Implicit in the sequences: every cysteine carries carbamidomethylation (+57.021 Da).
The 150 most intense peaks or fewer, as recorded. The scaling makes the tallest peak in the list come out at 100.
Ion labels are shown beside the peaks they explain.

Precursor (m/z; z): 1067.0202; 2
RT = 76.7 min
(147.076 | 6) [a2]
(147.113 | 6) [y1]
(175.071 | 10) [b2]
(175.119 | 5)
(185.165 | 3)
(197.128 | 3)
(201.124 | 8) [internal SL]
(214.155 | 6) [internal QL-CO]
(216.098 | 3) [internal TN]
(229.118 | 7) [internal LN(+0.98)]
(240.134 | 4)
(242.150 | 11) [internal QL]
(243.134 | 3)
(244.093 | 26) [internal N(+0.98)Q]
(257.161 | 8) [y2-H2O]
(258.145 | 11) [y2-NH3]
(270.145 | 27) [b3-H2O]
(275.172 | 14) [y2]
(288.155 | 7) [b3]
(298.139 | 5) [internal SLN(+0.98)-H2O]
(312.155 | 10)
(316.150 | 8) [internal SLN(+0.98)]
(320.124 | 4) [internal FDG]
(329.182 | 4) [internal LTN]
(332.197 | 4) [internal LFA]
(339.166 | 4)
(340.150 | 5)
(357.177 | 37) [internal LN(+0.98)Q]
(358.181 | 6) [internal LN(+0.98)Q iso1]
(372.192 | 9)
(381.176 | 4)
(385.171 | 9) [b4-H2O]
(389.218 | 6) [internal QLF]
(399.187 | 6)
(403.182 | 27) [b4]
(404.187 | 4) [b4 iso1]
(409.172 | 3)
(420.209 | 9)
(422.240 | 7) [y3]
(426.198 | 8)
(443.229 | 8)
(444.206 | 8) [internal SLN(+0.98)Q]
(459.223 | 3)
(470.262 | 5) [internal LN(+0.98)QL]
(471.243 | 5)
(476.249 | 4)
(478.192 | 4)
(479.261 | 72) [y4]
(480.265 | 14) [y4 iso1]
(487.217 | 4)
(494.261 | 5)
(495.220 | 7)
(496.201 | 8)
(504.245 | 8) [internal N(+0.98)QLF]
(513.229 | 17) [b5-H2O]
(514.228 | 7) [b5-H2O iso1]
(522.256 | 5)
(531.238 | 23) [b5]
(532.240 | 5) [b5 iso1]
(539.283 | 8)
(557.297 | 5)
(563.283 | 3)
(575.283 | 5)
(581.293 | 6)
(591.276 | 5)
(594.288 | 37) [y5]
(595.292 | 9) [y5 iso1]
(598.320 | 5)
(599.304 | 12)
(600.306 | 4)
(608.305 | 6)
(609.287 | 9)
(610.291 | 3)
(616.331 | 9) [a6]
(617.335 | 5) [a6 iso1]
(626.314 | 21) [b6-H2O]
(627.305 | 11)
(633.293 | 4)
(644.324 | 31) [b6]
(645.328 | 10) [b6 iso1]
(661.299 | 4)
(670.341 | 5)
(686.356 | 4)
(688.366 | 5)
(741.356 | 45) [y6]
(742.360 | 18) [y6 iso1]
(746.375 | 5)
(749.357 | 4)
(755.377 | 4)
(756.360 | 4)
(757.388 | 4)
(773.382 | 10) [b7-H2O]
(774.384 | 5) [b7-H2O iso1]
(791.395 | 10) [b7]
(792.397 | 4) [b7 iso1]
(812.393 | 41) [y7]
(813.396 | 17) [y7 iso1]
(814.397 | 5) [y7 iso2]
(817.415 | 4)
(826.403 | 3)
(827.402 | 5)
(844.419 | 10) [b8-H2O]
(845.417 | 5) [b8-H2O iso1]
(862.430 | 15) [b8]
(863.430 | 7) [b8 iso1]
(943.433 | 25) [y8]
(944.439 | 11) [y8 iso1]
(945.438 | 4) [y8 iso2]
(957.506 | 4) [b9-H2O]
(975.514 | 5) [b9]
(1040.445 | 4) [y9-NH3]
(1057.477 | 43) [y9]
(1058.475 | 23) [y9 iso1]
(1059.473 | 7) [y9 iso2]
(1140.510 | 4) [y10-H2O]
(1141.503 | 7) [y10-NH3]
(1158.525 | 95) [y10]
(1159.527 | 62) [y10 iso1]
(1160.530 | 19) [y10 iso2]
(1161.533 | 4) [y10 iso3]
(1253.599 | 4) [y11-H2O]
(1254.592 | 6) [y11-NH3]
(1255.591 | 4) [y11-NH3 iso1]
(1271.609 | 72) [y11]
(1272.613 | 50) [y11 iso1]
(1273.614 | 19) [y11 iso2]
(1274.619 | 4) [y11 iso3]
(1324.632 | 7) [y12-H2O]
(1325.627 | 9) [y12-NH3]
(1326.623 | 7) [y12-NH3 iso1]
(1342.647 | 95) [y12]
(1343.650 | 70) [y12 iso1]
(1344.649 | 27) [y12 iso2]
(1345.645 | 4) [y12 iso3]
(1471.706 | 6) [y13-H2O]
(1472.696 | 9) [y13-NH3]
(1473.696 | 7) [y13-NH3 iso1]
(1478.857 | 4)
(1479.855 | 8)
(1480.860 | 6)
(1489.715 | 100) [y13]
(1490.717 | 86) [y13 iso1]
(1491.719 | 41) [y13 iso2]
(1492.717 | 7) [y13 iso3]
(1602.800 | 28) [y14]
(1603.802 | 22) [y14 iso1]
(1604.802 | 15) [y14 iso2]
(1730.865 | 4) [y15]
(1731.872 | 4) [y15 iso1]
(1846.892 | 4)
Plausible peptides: {"SSLN(+0.98)QLFALTNMAFDGFQK": 0.99}
Mods: deamidation on N4 | Molecular formula: C96H145N23O30S | Mass error: +0.5 ppm | Precursor neutral mass: 2132.026 Da | Residues whose order the peaks leave open: none

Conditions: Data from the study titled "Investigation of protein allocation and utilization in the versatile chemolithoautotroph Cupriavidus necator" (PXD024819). Source organism: Cupriavidus necator H16. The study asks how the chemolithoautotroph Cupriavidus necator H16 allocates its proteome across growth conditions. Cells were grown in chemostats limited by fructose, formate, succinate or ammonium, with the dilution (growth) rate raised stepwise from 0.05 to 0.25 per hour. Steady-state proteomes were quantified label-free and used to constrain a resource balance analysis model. Sample conditions: strain: H16 (DSM 428); genome: GCA_000009285.2; material: whole cells; setting: chemostat steady state; medium: minimal medium, ammonium limitation (fructose carbon source); dilution rate: 0.25 per hour. The protease here was trypsin. MS instrument: Q Exactive HF | fragmentation: HCD.